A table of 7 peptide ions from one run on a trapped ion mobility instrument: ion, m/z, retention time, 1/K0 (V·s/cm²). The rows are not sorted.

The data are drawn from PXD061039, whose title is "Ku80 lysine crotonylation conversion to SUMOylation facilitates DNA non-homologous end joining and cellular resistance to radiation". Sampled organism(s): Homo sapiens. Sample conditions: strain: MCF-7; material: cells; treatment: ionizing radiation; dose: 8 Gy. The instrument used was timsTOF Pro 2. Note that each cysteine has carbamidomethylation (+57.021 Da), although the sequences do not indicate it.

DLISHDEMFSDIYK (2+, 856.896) RT 44.5 min; 1/K0 = 1.099
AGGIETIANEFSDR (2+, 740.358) RT 42.4 min; 1/K0 = 1.003
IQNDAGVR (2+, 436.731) RT 11.0 min; 1/K0 = 0.797
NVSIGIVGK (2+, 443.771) RT 30.1 min; 1/K0 = 0.799
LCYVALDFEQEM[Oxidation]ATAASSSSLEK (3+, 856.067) RT 47.5 min; 1/K0 = 1.091
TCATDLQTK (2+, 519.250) RT 12.8 min; 1/K0 = 0.844
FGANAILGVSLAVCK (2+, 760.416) RT 52.1 min; 1/K0 = 1.047